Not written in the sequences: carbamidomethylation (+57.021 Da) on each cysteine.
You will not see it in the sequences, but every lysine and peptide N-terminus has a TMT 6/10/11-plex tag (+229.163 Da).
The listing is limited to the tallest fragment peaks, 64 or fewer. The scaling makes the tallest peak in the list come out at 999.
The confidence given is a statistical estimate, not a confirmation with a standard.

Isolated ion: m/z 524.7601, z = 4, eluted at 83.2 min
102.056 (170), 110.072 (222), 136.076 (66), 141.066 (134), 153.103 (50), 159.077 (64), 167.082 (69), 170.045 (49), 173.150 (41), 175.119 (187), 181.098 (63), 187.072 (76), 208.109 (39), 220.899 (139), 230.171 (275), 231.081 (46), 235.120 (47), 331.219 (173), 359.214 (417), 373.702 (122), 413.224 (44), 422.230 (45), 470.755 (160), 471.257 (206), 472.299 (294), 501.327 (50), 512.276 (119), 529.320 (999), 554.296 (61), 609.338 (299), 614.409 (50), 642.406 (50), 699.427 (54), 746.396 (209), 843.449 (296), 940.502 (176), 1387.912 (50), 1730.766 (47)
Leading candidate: ELGLGEM(ox)T(ph)PPHGTLYR (prob. 99%)
Modified residues: oxidation on M7 and phosphorylation on T8
Calculated mass: 2095.0012 Da
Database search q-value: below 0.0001
Organism: Mus musculus
Residues whose order the peaks leave open: E6-T8, G12-Y15
Peaks accounted for:
529.320: b3
359.214: b1
609.338: y5
843.449: y7
472.299: b2
230.171: tag ion
110.072: immonium H
746.396: y6
175.119: y1
940.502: y8
331.219: a1
102.056: immonium E
470.755: y8 2+
141.066: int(GT-H2O)
373.702: y6 2+
512.276: y9-H3PO4 2+
187.072: int(GE)
136.076: immonium Y
159.077: int(GT)
699.427: b5
614.409: a4
501.327: a3
642.406: b4
235.120: int(PH)
422.230: y7 2+
413.224: y7-H2O 2+

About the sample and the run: The sample was prepared from Mus musculus. The sample: method: TMT labelled, phosphopeptide enrichment, LC-MS/MS. The enzyme used for digestion was trypsin. For these spectra the fragmentation method was HCD.